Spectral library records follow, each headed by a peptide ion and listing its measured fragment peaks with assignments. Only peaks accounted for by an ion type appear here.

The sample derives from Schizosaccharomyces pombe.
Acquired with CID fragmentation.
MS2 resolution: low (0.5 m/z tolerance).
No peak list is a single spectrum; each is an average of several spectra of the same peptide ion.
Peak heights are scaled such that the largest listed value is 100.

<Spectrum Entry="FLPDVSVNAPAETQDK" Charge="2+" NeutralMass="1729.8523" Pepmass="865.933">
<mass_to_charge>572.3 620.4 659.3 735.9 740.4 758.4 788.4 789.4 841.4 925.5 926.5 943.5 944.5 973.4 974.5 1072.6 1159.6 1160.5 1258.6 1470.6</mass_to_charge>
<height>4 2 3 100 4 4 36 6 4 4 4 9 3 28 6 9 20 5 5 4</height>
<assignment>"b5" "y5" "b6" "y14²⁺" "b7-H2O" "b7" "y7" "y7+i" "y8-H2O" "b9-H2O" "b9-NH3" "b9" "b9+i" "y9" "y9+i" "y10" "y11" "y11+i" "y12" "y14"</assignment>
</Spectrum>
Confidence: confident, 99%

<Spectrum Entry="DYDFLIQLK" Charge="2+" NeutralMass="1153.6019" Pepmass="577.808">
<mass_to_charge>251.2 279.0 388.4 394.2 501.4 541.1 568.7 614.5 654.3 761.5 762.5 767.2 768.3 876.5 1008.6</mass_to_charge>
<height>30 20 33 17 61 28 65 47 48 42 11 49 11 100 17</height>
<assignment>"a2 or y4²⁺" "b2" "y3" "b3" "y4" "b4" "precursor-H2O²⁺" "y5" "b5" "y6" "y6+i" "b6" "b6+i" "y7" "b8"</assignment>
</Spectrum>
Confidence: confident, 99%

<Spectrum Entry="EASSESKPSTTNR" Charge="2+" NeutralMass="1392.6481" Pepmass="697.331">
<mass_to_charge>573.2 657.3 675.1 688.5 803.4 890.4 891.5 1019.5</mass_to_charge>
<height>5 5 82 100 7 20 7 2</height>
<assignment>"b6-H2O" "y6-H2O" "y6" "precursor-H2O²⁺" "y7" "y8" "y8+i" "y9"</assignment>
</Spectrum>
Confidence: confident, 99%